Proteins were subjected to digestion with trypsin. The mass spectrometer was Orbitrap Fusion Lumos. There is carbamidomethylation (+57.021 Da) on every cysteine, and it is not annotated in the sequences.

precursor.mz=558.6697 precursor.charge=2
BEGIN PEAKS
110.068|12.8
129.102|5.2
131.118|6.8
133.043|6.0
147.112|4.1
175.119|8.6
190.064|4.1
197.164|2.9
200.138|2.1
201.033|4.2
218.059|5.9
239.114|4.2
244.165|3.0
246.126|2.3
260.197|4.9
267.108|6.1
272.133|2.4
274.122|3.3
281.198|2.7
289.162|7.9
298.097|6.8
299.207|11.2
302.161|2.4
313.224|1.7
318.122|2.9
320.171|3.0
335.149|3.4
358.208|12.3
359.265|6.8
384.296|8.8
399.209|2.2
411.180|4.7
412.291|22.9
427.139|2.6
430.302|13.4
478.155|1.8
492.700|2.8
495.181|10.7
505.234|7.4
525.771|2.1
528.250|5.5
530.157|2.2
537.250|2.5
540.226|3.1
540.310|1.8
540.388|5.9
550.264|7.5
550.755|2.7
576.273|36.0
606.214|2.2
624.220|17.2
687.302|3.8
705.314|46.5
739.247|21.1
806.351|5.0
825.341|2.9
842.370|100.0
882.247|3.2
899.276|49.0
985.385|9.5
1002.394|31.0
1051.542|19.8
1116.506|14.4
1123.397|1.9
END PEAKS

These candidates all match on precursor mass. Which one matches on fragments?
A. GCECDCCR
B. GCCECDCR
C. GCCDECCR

C fits best. How many b and y ions does each candidate match? 6 for A, 6 for B and 8 for C.

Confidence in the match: very strong, 99%
Annotated peaks:
- y1, 175.119
- y2, 335.149
- y3, 495.181
- y4, 624.220
- y5, 739.247
- y6, 899.276
- y7 2+, 530.157
- b2, 218.059
- y2-NH3, 318.122
- y3-NH3, 478.155
- y4-H2O, 606.214
- y6-NH3, 882.247
- a2, 190.064
- immonium C(cam), 133.043
Likely co-fragmented peptide: LCHEASENR, charge 2, m/z 558.25; its peaks: b2 274.122, y2 289.162, b3 411.180, y4 505.234, b4 540.226, y5 576.273, y6 705.314, y7 842.370